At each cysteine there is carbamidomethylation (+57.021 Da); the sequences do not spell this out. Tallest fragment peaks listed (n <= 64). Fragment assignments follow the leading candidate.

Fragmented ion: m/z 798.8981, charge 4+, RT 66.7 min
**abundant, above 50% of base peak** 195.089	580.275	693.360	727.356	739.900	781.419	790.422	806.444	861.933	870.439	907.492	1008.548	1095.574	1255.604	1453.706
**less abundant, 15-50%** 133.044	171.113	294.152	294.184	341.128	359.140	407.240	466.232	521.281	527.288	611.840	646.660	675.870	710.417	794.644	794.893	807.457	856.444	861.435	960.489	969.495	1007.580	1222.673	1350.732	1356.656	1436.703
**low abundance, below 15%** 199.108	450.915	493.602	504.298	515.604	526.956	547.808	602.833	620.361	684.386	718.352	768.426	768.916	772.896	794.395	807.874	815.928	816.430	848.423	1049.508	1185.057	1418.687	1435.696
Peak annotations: {"y2": 294.184, "y4": 466.232, "y5": 580.275, "y6": 693.360, "y7": 806.444, "y8": 907.492, "y9": 1008.548, "y10": 1095.574, "y11": 1255.604, "y12": 1356.656, "y13": 1453.706, "y13++": 727.356, "b2": 195.089, "b4": 407.240, "b6": 710.417, "b9": 1007.580, "b9++": 504.298, "b10++": 547.808, "b11": 1222.673, "b11++": 611.840, "b12": 1350.732, "b12++": 675.870, "b12+++": 450.915, "b13++": 739.900, "b13+++": 493.602, "b14++": 790.422, "b14+++": 527.288, "b15++": 870.439, "b17++": 969.495, "b17+++": 646.660, "b18++": 1049.508, "y13-H2O": 1435.696, "y13-H2O++": 718.352, "b11-H2O++": 602.833, "b14-H2O++": 781.419, "b15-H2O++": 861.435, "b15-NH3++": 861.933, "b17-H2O++": 960.489, "b21-H2O++": 1185.057, "precursor-H2O++++": 794.395, "precursor-NH3++++": 794.644, "internal PT-CO": 171.113, "internal PT": 199.108, "internal TCP-H2O": 341.128, "internal TCP": 359.140, "Imm-C(cam)": 133.044, "precursor-NH3++++ isotope": 794.893, "y13-H2O isotope": 1436.703}
Likeliest peptide: GHVLFRPTVSQQQTCPTCSTTLLNGDFK
Confidence in the match: 99%
Not ruled out: n/a
Elemental formula: C137H218N40O44S2
Explained intensity: 87%
Bond coverage: 20 of 27
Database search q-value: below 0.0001
Residues whose order the peaks leave open: G1-H2, V3-L4, F5-R6, P7-V9, G25-D26, F27-K28

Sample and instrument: The peptides result from digestion with trypsin. These are HCD spectra acquired on Orbitrap Fusion Lumos.